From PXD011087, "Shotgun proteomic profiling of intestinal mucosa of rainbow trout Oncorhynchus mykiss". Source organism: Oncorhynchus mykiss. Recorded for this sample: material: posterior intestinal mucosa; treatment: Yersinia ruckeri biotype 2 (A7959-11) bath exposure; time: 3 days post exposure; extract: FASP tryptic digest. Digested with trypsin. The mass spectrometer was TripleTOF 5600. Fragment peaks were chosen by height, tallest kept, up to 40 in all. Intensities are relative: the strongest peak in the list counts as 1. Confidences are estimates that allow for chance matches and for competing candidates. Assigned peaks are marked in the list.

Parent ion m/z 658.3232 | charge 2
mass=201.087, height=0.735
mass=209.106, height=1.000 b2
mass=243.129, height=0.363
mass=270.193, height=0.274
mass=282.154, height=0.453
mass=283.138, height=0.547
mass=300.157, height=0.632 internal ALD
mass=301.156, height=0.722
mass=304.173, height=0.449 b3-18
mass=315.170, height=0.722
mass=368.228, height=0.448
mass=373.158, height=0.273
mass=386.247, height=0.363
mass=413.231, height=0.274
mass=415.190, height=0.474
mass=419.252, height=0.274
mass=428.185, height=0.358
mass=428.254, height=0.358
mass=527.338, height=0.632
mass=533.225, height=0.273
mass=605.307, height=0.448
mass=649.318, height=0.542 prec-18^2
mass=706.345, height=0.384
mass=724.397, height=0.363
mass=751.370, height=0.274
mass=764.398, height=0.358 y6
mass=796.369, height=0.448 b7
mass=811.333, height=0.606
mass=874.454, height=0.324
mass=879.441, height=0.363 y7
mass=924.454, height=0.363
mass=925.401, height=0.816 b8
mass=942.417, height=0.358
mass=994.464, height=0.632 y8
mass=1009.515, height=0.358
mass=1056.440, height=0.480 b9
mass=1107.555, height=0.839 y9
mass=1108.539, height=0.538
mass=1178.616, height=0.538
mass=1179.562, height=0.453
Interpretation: HALDDMLEMLK
Estimated confidence: very high
Mods: none; Chemical formula: C56H94N14O18S2; Precursor mass error: +0.5 ppm; Matched intensity: 34%; Bonds covered: 7 of 10; Protein's organism: Oncorhynchus mykiss; Precursor neutral mass: 1314.632 Da